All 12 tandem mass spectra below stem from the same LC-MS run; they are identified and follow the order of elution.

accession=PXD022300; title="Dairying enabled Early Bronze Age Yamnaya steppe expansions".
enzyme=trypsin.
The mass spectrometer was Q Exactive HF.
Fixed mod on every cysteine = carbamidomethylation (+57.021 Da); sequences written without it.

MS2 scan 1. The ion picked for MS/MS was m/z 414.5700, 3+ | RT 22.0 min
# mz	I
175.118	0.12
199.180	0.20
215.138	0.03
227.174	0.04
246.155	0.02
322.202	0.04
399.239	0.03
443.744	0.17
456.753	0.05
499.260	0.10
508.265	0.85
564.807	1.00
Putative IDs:
1. ILENERLQAR [0.99]
Modifications: none
Monoisotopic mass: 1240.6888 Da
Precursor mass error: -0.5 ppm
Explained intensity: 96%
Precursor neutral mass: 1240.688 Da
Residues whose order the peaks leave open: N4-E5, R6-Q8
Fragment matches:
y1 175.118
a2 199.180
b2 227.174
y2 246.155
y5++ 322.202
y7++ 443.744
y8-H2O++ 499.260
y8++ 508.265
y9++ 564.807

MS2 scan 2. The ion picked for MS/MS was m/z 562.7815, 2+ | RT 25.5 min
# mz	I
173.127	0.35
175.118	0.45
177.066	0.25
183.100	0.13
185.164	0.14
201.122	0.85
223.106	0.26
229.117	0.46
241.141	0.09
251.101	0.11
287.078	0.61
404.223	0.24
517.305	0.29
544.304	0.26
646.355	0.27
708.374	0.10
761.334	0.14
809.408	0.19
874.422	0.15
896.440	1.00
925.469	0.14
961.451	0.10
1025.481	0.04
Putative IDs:
1. VESYEIASAR [0.99]
Modifications: none
Monoisotopic mass: 1123.5510 Da
Precursor mass error: -2.2 ppm
Explained intensity: 59%
Precursor neutral mass: 1123.548 Da
Residues whose order the peaks leave open: Y4-E5, A7-A9
Fragment matches:
y1 175.118
a2 201.122
internal-SY-CO 223.106
b2 229.117
internal-SY 251.101
y4 404.223
y5 517.305
y7 809.408
y8 896.440
y9 1025.481

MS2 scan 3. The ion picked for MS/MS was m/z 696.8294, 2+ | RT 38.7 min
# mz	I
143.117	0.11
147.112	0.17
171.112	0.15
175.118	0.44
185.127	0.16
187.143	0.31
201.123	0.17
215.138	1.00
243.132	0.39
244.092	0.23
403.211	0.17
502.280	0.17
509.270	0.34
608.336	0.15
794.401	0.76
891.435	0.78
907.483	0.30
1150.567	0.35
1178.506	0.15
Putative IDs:
1. ITGDDPYEVPMR [0.99]
Modifications: none
Monoisotopic mass: 1391.6391 Da
Precursor mass error: +3.7 ppm
Explained intensity: 48%
Precursor neutral mass: 1391.644 Da
Residues whose order the peaks leave open: I1-T2, G3-D5, P6-E8, P10-M11
Fragment matches:
y1 175.118
a2 187.143
b2 215.138
y3 403.211
y4 502.280
y7 891.435
y10 1178.506

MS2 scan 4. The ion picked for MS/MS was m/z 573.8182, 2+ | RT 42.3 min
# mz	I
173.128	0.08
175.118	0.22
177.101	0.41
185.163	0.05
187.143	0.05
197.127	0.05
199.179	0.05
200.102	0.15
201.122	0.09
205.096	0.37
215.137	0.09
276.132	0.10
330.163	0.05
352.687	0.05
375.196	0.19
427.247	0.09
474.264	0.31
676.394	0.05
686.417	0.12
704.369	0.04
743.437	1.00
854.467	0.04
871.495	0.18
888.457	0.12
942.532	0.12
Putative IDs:
1. GFAQGIVVAER [0.99]
Modifications: none
Monoisotopic mass: 1145.6193 Da
Precursor mass error: +2.2 ppm
Explained intensity: 82%
Precursor neutral mass: 1145.622 Da
Residues whose order the peaks leave open: G1-F2, I6-V7, A9-E10
Fragment matches:
y1 175.118
a2 177.101
internal-AQ 200.102
b2 205.096
b3 276.132
y3 375.196
y8-H2O++ 427.247
y4 474.264
y6 686.417
y7 743.437
y8-NH3 854.467
y8 871.495
y9 942.532

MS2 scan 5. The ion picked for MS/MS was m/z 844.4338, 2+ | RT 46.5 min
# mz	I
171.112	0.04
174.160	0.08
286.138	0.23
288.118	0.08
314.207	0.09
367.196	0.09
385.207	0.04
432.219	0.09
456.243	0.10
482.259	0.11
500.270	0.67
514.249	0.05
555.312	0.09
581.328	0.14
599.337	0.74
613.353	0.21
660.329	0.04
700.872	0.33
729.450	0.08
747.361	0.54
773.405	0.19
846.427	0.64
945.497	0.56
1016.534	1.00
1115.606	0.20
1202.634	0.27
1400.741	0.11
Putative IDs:
1. TGEPTSVAVVSLDAEGR [0.90]
Modifications: none
Monoisotopic mass: 1686.8424 Da
Precursor mass error: +6.3 ppm
Explained intensity: 64%
Precursor neutral mass: 1686.853 Da
Residues whose order the peaks leave open: T1-E3, P4-T5, L12-D13, A14-R17
Fragment matches:
internal-VA 171.112
internal-PTS 286.138
b3 288.118
internal-PTSV 385.207
y4 432.219
internal-PTSVA 456.243
internal-PTSVAV 555.312
y6 660.329
y14++ 700.872
y7 747.361
y8 846.427
y9 945.497
y10 1016.534
y11 1115.606
y12 1202.634
y14 1400.741

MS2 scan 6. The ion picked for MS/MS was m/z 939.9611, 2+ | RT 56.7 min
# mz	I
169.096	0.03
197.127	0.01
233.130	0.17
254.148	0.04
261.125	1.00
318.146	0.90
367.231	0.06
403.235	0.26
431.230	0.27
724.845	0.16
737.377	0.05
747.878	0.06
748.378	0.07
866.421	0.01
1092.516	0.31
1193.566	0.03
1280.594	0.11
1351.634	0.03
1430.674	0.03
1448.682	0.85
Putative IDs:
1. M(+15.99)LGLPASTPEEGVESFAK [0.99]
Modifications: oxidation on M1
Monoisotopic mass: 1877.9081 Da
Precursor mass error: -0.2 ppm
Explained intensity: 97%
Precursor neutral mass: 1877.908 Da
Residues whose order the peaks leave open: M1-L2, P9-E10, G12-K18
Fragment matches:
internal-PA 169.096
b2-CH4SO 197.127
a2 233.130
b3-CH4SO 254.148
b2 261.125
b3 318.146
b4-CH4SO 367.231
a4 403.235
b4 431.230
y14++ 724.845
y7 737.377
y8 866.421
y10 1092.516
y11 1193.566
y12 1280.594
y13 1351.634
y14-H2O 1430.674
y14 1448.682

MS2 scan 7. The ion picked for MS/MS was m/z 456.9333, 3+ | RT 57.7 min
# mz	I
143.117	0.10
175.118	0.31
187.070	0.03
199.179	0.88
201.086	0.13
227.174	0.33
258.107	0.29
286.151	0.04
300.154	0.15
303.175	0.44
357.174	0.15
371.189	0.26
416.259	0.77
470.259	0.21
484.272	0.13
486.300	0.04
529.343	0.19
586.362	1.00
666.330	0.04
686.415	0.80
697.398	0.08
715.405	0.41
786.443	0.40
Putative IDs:
1. IIADAVAEGLIQR [0.99]
Modifications: none
Monoisotopic mass: 1367.7773 Da
Precursor mass error: +0.6 ppm
Explained intensity: 86%
Precursor neutral mass: 1367.778 Da
Residues whose order the peaks leave open: A3-A5
Fragment matches:
y1 175.118
internal-AD 187.070
a2 199.179
internal-AE 201.086
b2 227.174
internal-ADA 258.107
y2-NH3 286.151
internal-IAD 300.154
y2 303.175
internal-ADAV 357.174
internal-IADA 371.189
y3 416.259
y9-NH3++ 470.259
b5 484.272
y4 529.343
y5 586.362
y6-H2O 697.398
y6 715.405
y7 786.443

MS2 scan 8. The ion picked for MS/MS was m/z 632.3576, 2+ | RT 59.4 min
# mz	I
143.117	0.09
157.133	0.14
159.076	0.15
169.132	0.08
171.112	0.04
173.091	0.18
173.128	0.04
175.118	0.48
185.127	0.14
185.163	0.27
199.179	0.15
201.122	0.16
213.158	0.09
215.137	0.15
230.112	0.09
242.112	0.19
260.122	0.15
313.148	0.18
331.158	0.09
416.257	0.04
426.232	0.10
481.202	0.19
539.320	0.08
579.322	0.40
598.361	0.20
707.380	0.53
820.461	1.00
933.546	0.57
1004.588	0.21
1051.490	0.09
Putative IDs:
1. TGTALLQYLQR [0.99]
Modifications: none
Monoisotopic mass: 1262.6983 Da
Precursor mass error: +1.9 ppm
Explained intensity: 75%
Precursor neutral mass: 1262.701 Da
Residues whose order the peaks leave open: T1-G2, L9-Q10
Fragment matches:
internal-AL-CO 157.133
b2 159.076
internal-TA 173.091
y1 175.118
internal-AL 185.127
internal-GTA 230.112
b3-H2O 242.112
b3 260.122
b4-H2O 313.148
b4 331.158
y3 416.257
b5-H2O 426.232
b6-H2O 539.320
y4 579.322
y5 707.380
y6 820.461
y7 933.546
y8 1004.588

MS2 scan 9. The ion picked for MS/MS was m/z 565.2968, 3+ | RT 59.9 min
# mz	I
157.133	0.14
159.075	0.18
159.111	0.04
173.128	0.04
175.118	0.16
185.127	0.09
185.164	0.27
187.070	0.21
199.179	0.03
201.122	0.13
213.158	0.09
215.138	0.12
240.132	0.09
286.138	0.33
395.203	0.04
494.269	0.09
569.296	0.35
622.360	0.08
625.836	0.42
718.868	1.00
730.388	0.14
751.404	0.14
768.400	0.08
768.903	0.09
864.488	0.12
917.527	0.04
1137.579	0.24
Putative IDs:
1. ASVGEISDALEKVYGR [0.99]
Modifications: none
Monoisotopic mass: 1692.8683 Da
Precursor mass error: +0.2 ppm
Explained intensity: 85%
Precursor neutral mass: 1692.869 Da
Residues whose order the peaks leave open: A1-S2, G4-E5, S7-A9, Y14-G15
Fragment matches:
internal-AL-CO 157.133
b2 159.075
internal-IS-CO 173.128
y1 175.118
internal-AL 185.127
internal-GE 187.070
internal-IS 201.122
b3-H2O 240.132
internal-VGE 286.138
y3 395.203
y4 494.269
y10++ 569.296
y5 622.360
y11++ 625.836
y13++ 718.868
y6 751.404
y14++ 768.400
y14++ M+1 768.903
y7 864.488
y10 1137.579

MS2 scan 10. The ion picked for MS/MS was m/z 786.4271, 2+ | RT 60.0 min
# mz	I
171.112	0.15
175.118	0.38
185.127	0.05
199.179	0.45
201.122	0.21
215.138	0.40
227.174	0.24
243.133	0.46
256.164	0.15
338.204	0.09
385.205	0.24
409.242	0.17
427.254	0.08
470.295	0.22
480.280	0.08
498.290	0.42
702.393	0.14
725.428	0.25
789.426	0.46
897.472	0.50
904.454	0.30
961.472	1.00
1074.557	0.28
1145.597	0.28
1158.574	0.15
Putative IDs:
1. ELLAAIGDSPAVLM(+15.99)R [0.99]
Modifications: oxidation on M14
Monoisotopic mass: 1570.8389 Da
Precursor mass error: +0.5 ppm
Explained intensity: 92%
Precursor neutral mass: 1570.840 Da
Residues whose order the peaks leave open: E1-L2, L3-A4, P10-M14
Fragment matches:
internal-IG 171.112
y1 175.118
internal-LA 185.127
internal-LL-CO 199.179
a2 215.138
internal-LL 227.174
b2 243.133
internal-LAA 256.164
b3-H2O 338.204
b4-H2O 409.242
b4 427.254
a5 470.295
b5-H2O 480.280
b5 498.290
y6 702.393
y7-CH4SO 725.428
y7 789.426
y9-CH4SO 897.472
y8 904.454
y9 961.472
y10 1074.557
y11 1145.597

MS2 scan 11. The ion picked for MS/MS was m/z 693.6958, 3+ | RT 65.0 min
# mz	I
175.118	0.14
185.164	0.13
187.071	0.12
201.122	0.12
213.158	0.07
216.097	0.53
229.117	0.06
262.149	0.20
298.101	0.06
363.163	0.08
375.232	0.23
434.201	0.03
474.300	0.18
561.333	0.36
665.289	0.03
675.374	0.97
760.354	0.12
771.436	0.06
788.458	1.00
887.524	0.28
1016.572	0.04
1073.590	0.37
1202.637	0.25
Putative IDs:
1. SQFASGSIVEGEVINSVISR [0.99]
Modifications: none
Monoisotopic mass: 2078.0644 Da
Precursor mass error: +0.6 ppm
Explained intensity: 99%
Precursor neutral mass: 2078.066 Da
Residues whose order the peaks leave open: S1-Q2, S5-S7, I8-V9
Fragment matches:
y1 175.118
internal-IV-CO 185.164
internal-EG 187.071
internal-SI 201.122
internal-IV 213.158
b2 216.097
internal-VE 229.117
y2 262.149
b3 363.163
y3 375.232
b4 434.201
y4 474.300
y5 561.333
b7 665.289
y6 675.374
b8-H2O 760.354
y7-NH3 771.436
y7 788.458
y8 887.524
y9 1016.572
y10 1073.590
y11 1202.637

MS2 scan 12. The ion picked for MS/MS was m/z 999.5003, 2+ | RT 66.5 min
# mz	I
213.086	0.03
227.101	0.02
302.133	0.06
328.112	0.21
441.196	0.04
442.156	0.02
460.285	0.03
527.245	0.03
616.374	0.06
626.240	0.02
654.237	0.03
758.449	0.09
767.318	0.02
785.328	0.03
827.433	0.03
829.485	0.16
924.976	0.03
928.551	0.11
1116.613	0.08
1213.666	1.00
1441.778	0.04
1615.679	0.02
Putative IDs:
1. ETNPDDLPGMVAAAGVLTAR [0.90]
Modifications: none
Monoisotopic mass: 1996.9888 Da
Precursor mass error: -1.4 ppm
Explained intensity: 92%
Precursor neutral mass: 1996.986 Da
Residues whose order the peaks leave open: E1-N3, P4-D5, D6-L7, G9-M10, G15-V16, L17-R20
Fragment matches:
b2-H2O 213.086
b3-NH3 328.112
internal-PDDL 441.196
internal-NPDD 442.156
y4 460.285
y6 616.374
b6-H2O 654.237
y8 758.449
b7-H2O 767.318
b7 785.328
y17++ 827.433
y9 829.485
y10 928.551
y12 1116.613
y13 1213.666
y15 1441.778